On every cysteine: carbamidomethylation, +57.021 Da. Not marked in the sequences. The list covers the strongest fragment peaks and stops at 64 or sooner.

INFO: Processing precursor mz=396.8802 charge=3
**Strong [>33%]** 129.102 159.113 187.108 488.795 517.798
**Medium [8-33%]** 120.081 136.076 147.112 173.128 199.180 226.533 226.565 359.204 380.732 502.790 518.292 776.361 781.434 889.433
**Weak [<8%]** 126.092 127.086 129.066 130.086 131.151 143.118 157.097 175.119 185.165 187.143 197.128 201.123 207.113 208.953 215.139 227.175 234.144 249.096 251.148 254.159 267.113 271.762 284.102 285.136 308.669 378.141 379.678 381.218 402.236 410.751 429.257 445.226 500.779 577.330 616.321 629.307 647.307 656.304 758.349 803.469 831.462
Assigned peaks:
147.112	y(1) +K
234.144	y(2) +S
381.218	y(3) +F
647.307	y(5) +EH
776.361	y(6) +E
889.433	y(7) +L
445.226	y(7)++
187.108	b(2) +SV
129.102	y(1)-H2O
130.086	y(1)-NH3
629.307	y(5)-H2O
758.349	y(6)-H2O
379.678	y(6)-H2O++
159.113	a(2)
120.081	Imm-F
Possible sequences:
  SVLLEEHFSK (confidence 0.99)
Calculated monoisotopic mass: 1187.6186 Da
Precursor error: +0.1 ppm
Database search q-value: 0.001
Observed mass: 1187.619 Da
Cleavage: one end was not made by the enzyme
Stretches of unproven order: S1-V2, E6-H7

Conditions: Organism of origin: Fervidobacterium changbaicum. Recorded for this sample: strain: CBS-1; genome: CP026721. The proteins underwent trypsin digestion. Run on Orbitrap Exploris 480.